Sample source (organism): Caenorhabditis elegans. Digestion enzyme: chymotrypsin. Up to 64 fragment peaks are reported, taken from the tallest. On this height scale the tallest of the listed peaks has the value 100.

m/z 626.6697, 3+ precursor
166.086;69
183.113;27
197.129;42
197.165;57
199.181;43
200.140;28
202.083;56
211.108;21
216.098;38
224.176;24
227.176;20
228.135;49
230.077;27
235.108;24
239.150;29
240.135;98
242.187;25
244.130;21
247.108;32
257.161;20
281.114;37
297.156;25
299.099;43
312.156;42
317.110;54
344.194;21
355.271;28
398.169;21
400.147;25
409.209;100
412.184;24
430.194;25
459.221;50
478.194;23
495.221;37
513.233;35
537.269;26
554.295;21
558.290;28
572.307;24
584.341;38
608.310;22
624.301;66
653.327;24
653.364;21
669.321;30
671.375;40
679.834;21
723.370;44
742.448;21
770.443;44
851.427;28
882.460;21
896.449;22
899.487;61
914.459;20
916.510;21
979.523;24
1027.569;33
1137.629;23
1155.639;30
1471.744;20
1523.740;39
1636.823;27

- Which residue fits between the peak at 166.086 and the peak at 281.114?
  The peaks are 115.028 apart, matching aspartate (D) with residue mass 115.027.

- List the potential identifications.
  1) KLINDSVEKQVSQKDF	very strong, 99%

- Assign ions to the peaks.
  166.086: y1, 281.114: y2, 409.209: y3, 537.269: y4, 624.301: y5, 723.370: y6, 851.427: y7, 979.523: y8, 1523.740: y13, 1636.823: y14, 242.187: b2, 355.271: b3, 584.341: b5, 671.375: b6, 770.443: b7, 899.487: b8, 1155.639: b10, 224.176: b2-18, 653.364: b6-18, 882.460: b8-17, 1137.629: b10-18, 742.448: a7, 299.099: NDS-18 internal, 317.110: NDS internal, 344.194: SQK internal, 430.194: INDS internal, 459.221: SQKD internal